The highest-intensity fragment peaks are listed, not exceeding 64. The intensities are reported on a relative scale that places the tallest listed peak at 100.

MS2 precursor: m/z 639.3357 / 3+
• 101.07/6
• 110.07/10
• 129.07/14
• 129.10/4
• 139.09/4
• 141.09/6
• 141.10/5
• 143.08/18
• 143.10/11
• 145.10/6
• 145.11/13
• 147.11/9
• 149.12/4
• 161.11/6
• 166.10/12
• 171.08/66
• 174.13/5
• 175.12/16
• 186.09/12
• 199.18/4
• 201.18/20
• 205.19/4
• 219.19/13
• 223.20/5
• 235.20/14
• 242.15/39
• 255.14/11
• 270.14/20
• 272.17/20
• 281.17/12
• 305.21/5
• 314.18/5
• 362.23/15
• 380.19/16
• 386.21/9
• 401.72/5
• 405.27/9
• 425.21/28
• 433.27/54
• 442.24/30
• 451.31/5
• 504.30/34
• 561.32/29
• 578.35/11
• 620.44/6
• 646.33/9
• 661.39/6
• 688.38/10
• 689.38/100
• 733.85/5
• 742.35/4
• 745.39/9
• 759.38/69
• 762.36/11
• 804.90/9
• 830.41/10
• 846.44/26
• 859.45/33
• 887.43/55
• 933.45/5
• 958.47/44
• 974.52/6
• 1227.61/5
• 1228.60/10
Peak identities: 175.12 is y1+ +R, 272.17 is y2+ +P, 442.24 is y4+ +P[+15.9949]G, 646.33 is y6+ +GF, 759.38 is y7+ +P[+15.9949], 380.19 is y7++, 830.41 is y8+ +A, 887.43 is y9+ +G, 958.47 is y10+ +A, 1227.61 is y13+ +P[+15.9949]GV, 362.23 is b1+ +[+304.2054]-G, 433.27 is b2+ +A, 504.30 is b3+ +A, 561.32 is b4+ +G, 689.38 is b5+ +Q, 859.45 is b7+ +P[+15.9949]G, 255.14 is y2-NH3+, 425.21 is y4-NH3+, 742.35 is y7-NH3+, 733.85 is y16-NH3++, 405.27 is a2+, 661.39 is a5+, 129.07 is internal AG, 143.08 is internal AA, 171.08 is internal P[+15.9949]G, 186.09 is internal GQ, 270.14 is internal P[+15.9949]GV, 101.07 is immonium Q
First choice: [+304.2054]-GAAGQP[+15.9949]GVAGAP[+15.9949]GFP[+15.9949]GPR [leaning]

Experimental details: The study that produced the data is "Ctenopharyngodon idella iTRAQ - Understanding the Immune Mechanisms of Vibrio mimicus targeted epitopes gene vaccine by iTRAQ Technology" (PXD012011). Sample: Ctenopharyngodon idella. Enzyme used for proteolysis: trypsin. Instrument = Q Exactive.